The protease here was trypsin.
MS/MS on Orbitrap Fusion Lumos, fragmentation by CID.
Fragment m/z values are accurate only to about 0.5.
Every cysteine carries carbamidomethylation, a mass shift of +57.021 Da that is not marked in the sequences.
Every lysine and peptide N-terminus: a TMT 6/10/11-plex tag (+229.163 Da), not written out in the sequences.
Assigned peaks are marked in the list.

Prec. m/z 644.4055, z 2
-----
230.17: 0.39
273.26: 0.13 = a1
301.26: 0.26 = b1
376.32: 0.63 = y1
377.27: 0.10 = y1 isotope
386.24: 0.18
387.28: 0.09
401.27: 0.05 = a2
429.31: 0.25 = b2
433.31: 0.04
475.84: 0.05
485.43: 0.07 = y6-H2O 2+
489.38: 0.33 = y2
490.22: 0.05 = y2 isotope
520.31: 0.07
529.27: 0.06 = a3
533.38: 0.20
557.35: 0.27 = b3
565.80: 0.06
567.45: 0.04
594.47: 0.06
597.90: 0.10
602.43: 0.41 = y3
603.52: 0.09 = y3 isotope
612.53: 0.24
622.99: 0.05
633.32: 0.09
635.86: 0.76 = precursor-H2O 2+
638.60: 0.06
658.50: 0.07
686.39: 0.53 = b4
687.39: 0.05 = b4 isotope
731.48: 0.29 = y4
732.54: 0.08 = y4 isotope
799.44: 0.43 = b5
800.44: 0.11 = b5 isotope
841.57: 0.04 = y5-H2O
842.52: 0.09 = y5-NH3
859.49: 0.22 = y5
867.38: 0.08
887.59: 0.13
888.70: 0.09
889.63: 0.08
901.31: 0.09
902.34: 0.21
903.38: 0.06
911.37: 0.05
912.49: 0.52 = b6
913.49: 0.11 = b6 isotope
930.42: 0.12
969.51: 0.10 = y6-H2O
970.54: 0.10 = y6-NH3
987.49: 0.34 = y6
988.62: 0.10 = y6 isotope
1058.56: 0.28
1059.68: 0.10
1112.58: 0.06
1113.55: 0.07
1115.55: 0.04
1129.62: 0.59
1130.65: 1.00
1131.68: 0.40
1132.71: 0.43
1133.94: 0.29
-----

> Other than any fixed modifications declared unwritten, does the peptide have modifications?
No reportable modification.

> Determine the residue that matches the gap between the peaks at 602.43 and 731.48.
Gap of 129.05 observed, consistent with residue mass 129.04 for glutamate (E).

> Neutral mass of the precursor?
1286.796 Da. Working: subtract the proton mass 1.00728 from the m/z, then multiply by 2.

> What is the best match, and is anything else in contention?
AQQELLK
How sure: 99%

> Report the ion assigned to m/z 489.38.
The ion y2 gives the peak at m/z 489.38; it corresponds to the last 2 residues (LK), charge 1+.